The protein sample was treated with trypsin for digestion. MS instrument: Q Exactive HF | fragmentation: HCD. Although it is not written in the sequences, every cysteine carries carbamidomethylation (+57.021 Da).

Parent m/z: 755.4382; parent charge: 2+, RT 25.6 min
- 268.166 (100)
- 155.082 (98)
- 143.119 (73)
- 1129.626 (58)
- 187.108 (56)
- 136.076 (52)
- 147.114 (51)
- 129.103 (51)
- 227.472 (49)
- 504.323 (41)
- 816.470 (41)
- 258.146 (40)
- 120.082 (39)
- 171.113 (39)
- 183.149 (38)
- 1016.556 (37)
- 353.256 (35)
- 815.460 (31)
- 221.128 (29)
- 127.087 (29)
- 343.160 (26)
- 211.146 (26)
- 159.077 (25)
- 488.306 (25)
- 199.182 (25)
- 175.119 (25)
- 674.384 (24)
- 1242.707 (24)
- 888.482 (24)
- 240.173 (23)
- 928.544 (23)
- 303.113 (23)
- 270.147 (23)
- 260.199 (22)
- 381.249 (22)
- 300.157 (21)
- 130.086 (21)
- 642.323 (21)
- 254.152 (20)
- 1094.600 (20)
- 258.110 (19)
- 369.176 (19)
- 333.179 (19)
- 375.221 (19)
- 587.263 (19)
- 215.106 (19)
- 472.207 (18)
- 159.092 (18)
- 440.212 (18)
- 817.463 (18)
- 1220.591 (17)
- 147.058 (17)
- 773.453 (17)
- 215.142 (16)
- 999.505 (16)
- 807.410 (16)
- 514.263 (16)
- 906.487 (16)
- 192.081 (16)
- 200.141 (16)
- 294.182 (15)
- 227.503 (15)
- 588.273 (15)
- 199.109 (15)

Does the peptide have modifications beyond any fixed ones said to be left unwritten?
None to report.

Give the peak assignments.
147.114 -> y1, 375.221 -> y3, 488.306 -> y4, 674.384 -> y5, 773.453 -> y6, 888.482 -> y7, 1016.556 -> y8, 1129.626 -> y9, 1242.707 -> y10, 155.082 -> b2, 268.166 -> b3, 381.249 -> b4, 129.103 -> y1-H2O, 130.086 -> y1-NH3, 258.146 -> y2-H2O, 999.505 -> y8-NH3, 127.087 -> a2, 240.173 -> a3, 353.256 -> a4, 343.160 -> int. QDV, 514.263 -> int. DVWL, 159.092 -> W immonium

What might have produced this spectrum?
GPLLLQDVWLVEK
Certainty: 0.99

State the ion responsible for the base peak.
Ion: b3. m/z: 268.166. Corresponds to the first 3 residues (GPL), charge 1+.

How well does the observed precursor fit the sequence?
The theoretical value, m/z 755.4374, yields a relative error of +1.0 ppm.